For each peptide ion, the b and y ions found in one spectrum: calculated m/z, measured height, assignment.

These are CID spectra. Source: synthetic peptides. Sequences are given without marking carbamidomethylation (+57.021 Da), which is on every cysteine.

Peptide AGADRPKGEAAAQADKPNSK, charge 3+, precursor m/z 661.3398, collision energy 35
223.124 13 y4++
234.145 50 y2
287.171 19 y5++
315.130 34 b4
348.188 10 y3
380.203 71 y7++
441.725 89 b9++
445.241 471 y4
471.231 191 b5
477.244 125 b10++
479.751 125 y9++
512.762 223 b11++
515.270 60 y10++
548.281 450 b12++
550.788 108 y11++
568.284 157 b6
573.336 719 y5
612.310 243 b13++
643.820 393 y13++
647.829 207 b14++
688.362 374 y6
696.379 199 b7
705.342 999 b15++
753.400 70 b8
756.394 78 y15++
759.400 622 y7
769.390 351 b16++
817.916 21 b17++
834.445 47 y16++
874.937 198 b18++
882.443 155 b9
887.458 294 y8
918.453 138 b19++
927.477 46 y18++
953.480 134 b10
955.988 18 y19++
958.495 237 y9
1024.517 147 b11
1029.532 145 y10
1095.554 140 b12
1100.569 14 y11
1223.613 8 b13
1294.650 14 b14
1409.677 11 b15

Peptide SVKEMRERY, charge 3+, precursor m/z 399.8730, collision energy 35
169.595 1 y2++
182.081 21 y1
187.108 60 b2
288.147 4 b5++
315.203 27 b3
338.182 50 y2
366.197 8 b6++
377.687 817 y5++
430.718 8 b7++
442.208 138 y6++
444.245 164 b4
467.225 8 y3
506.256 999 y7++
508.769 30 b8++
555.790 58 y8++
754.366 5 y5
883.409 1 y6

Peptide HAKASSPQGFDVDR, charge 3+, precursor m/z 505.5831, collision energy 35
169.103 2 b3++
175.119 129 y1
195.111 2 y3++
209.103 89 b2
248.137 6 b5++
290.146 36 y2
291.653 11 b6++
326.158 37 y5++
337.198 35 b3
340.180 56 b7++
354.669 6 y6++
389.214 336 y3
404.209 327 b8++
408.235 30 b4
418.698 40 y7++
432.720 135 b9++
467.225 999 y8++
495.267 71 b5
504.241 5 y4
510.741 9 y9++
554.257 17 y10++
563.767 188 b11++
582.299 253 b6
613.302 23 b12++
651.310 251 y5
653.823 182 y12++
670.815 185 b13++
679.352 16 b7
689.341 262 y13++
708.331 959 y6
807.411 19 b8
836.390 81 y7
864.432 18 b9
933.442 37 y8
1011.501 1 b10
1020.474 7 y9
1107.506 4 y10
1126.528 1 b11
1178.544 2 y11

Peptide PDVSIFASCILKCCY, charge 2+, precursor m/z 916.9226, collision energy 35
312.155 112 b3
342.112 116 y2
399.187 66 b4
502.142 502 y3
508.722 5 y7++
512.271 95 b5
552.238 33 y8++
630.237 999 y4
659.340 108 b6
661.291 24 y10++
666.355 40 b12++
717.833 11 y11++
730.377 103 b7
743.321 450 y5
746.370 129 b13++
761.349 74 y12++
810.883 23 y13++
817.409 164 b8
826.386 265 b14++
856.406 204 y6
868.396 25 y14++
977.440 91 b9
1016.436 271 y7
1090.524 247 b10
1103.468 632 y8
1174.505 500 y9
1203.608 579 b11
1321.574 732 y10
1331.703 602 b12
1434.658 127 y11
1491.733 214 b13
1521.690 127 y12
1620.758 31 y13
1651.764 7 b14
1735.785 13 y14

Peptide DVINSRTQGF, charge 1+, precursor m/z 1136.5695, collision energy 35
328.187 2 b3
351.166 1 y3
442.230 13 b4
452.214 6 y4
529.262 18 b5
608.315 19 y5
685.363 76 b6
695.347 43 y6
786.410 27 b7
809.390 17 y7
914.469 21 b8
922.474 26 y8
971.490 61 b9
1021.543 999 y9

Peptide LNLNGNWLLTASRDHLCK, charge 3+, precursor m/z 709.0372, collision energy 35
228.134 113 b2
279.147 5 y4++
307.143 10 y2
341.218 48 b3
420.228 6 y3
455.261 26 b4
458.227 7 y7++
512.283 6 b5
544.269 39 y9++
557.286 26 y4
600.811 29 y10++
626.326 9 b6
657.353 47 y11++
672.313 18 y5
727.399 5 b13++
750.393 49 y12++
784.913 25 b14++
807.414 46 y13++
812.405 9 b7
828.414 11 y6
835.925 397 y14++
892.947 690 y15++
909.984 12 b16++
915.447 12 y7
925.489 11 b8
949.489 999 y16++
986.484 4 y8
989.999 40 b17++
1006.510 129 y17++
1038.573 4 b9
1087.531 3 y9
1200.615 3 y10
1297.690 1 b12

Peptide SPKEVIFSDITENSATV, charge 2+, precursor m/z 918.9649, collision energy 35
290.171 6 y3
313.187 33 b3
377.203 11 y4
442.230 67 b4
491.246 53 y5
502.258 7 b9++
541.298 290 b5
609.324 18 b11++
620.289 74 y6
654.382 824 b6
721.336 234 y7
730.867 137 b13++
774.383 144 b14++
801.451 999 b7
809.902 297 b15++
834.420 106 y8
860.425 450 b16++
875.449 48 y16++
888.483 311 b8
949.447 50 y9
1003.509 247 b9
1036.479 214 y10
1116.594 693 b10
1183.548 520 y11
1217.641 244 b11
1296.632 210 y12
1346.684 280 b12
1395.700 19 y13
1460.727 144 b13
1524.743 16 y14
1547.759 64 b14
1618.796 99 b15
1652.838 9 y15
1719.844 1 b16

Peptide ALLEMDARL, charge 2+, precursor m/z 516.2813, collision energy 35
185.128 168 b2
288.203 71 y2
298.213 180 b3
303.157 6 y5++
359.240 150 y3
424.221 705 y7++
427.255 265 b4
450.734 999 b8++
474.267 243 y4
480.763 58 y8++
558.296 94 b5
605.308 510 y5
673.323 69 b6
734.350 491 y6
744.360 37 b7
847.434 443 y7
900.461 325 b8
960.518 2 y8